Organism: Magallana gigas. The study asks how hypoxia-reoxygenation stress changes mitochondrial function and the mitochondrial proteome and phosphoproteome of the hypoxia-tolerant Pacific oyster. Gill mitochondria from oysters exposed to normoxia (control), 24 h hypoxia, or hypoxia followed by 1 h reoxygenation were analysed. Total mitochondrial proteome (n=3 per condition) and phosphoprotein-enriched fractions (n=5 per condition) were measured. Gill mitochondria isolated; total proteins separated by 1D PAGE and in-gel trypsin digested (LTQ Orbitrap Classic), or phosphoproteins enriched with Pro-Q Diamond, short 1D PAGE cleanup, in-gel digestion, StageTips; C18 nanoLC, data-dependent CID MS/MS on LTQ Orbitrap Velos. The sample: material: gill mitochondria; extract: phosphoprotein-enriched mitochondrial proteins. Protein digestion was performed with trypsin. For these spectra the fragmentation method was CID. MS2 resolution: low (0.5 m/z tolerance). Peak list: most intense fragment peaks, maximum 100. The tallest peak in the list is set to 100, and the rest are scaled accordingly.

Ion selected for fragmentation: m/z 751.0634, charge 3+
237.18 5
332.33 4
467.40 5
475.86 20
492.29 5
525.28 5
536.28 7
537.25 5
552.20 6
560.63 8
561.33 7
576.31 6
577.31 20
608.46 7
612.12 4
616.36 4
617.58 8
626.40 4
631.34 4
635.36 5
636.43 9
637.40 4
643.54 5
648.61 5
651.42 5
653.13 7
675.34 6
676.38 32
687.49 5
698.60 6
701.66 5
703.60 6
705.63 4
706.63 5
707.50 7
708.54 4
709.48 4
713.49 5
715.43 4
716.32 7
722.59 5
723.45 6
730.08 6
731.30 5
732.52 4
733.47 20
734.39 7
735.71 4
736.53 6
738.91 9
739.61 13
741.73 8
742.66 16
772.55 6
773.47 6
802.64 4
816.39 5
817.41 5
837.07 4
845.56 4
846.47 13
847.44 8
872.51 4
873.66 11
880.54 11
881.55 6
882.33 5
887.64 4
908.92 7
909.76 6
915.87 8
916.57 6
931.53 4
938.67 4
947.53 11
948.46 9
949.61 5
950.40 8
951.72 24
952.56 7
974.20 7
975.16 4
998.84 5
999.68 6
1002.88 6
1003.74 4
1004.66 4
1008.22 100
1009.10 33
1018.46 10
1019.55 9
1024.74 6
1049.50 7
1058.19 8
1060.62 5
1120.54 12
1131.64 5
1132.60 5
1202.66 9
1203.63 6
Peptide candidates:
1. HVIAASEGNAVAIATGYHLATGK, almost certain
Modified residues: none | Precursor error: -3.2 ppm | Share of listed intensity explained: 33% | Backbone bonds with an ion: 10 of 22 | Neutral mass: 2250.168 Da | Order not shown by the fragments: H1-V2, S6-A10, G16-Y17, H18-K23
Explained peaks:
626.40 → y6+
846.47 → y8+
947.53 → y9+
1018.46 → y10+
1131.64 → y11+
1202.66 → y12+
651.42 → y13++
880.54 → y18++
951.72 → y20++
1008.22 → y21++
237.18 → b2+
492.29 → b5+
950.40 → b10+
475.86 → b10++
1049.50 → b11+
525.28 → b11++
1120.54 → b12+
847.44 → y8+ iso1
1019.55 → y10+ iso1
1203.63 → y12+ iso1